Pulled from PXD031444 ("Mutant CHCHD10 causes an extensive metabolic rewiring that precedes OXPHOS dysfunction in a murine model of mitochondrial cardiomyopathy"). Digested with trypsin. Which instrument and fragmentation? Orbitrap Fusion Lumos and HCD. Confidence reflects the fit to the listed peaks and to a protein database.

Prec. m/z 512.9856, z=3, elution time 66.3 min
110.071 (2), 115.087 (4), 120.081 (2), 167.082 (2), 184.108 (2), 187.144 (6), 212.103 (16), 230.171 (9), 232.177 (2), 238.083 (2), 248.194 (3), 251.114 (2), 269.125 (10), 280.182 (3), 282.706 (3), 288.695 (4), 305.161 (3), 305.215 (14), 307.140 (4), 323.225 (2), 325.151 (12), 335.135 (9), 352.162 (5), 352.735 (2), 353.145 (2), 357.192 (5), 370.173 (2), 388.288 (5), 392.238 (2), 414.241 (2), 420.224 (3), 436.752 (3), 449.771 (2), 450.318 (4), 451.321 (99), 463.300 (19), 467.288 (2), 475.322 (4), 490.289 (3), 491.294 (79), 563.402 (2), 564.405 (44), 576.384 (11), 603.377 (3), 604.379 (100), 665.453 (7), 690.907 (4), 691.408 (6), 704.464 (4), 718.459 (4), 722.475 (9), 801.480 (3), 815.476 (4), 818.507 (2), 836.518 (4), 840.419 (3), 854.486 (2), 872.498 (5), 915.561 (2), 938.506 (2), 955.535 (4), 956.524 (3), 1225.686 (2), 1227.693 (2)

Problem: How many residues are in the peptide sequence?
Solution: Peptide length = 8 residues.

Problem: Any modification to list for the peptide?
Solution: Reportable modification: yes; a TMTpro tag on the N-terminus and a TMTpro tag on K8.

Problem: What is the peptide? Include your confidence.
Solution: (+304.21)-WLPNGTLK(+304.21) (very high, 99%)

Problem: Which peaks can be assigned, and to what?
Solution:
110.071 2 unassigned
115.087 4 unassigned
120.081 2 unassigned
167.082 2 unassigned
184.108 2 internal PN-28
187.144 6 unassigned
212.103 16 internal PN
230.171 9 unassigned
232.177 2 unassigned
238.083 2 unassigned
248.194 3 unassigned
251.114 2 unassigned
269.125 10 internal PNG
280.182 3 unassigned
282.706 3 y2^2+
288.695 4 unassigned
305.161 3 unassigned
305.215 14 whole tag
307.140 4 unassigned
323.225 2 unassigned
325.151 12 unassigned
335.135 9 unassigned
352.162 5 unassigned
352.735 2 y4-18^2+
353.145 2 unassigned
357.192 5 unassigned
370.173 2 internal PNGT
388.288 5 unassigned
392.238 2 unassigned
414.241 2 unassigned
420.224 3 unassigned
436.752 3 unassigned
449.771 2 unassigned
450.318 4 unassigned
451.321 99 y1
463.300 19 a1
467.288 2 y6^2+
475.322 4 unassigned
490.289 3 unassigned
491.294 79 b1
563.402 2 unassigned
564.405 44 y2
576.384 11 a2
603.377 3 unassigned
604.379 100 b2
665.453 7 y3
690.907 4 unassigned
691.408 6 unassigned
704.464 4 y4-18
718.459 4 unassigned
722.475 9 y4
801.480 3 unassigned
815.476 4 b4
818.507 2 y5-18
836.518 4 y5
840.419 3 unassigned
854.486 2 b5-18
872.498 5 b5
915.561 2 y6-18
938.506 2 unassigned
955.535 4 b6-18
956.524 3 b6-17
1225.686 2 unassigned
1227.693 2 unassigned

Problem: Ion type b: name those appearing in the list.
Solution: b1, b2, b4 and b5.

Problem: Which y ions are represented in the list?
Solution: y1, y2, y3, y4, y5 and y6.

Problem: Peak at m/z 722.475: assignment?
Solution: The ion y4 accounts for m/z 722.475: the last 4 residues (GTLK), charge 1+.

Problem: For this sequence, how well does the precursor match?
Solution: m/z (calc) = 512.9846; error = +1.9 ppm.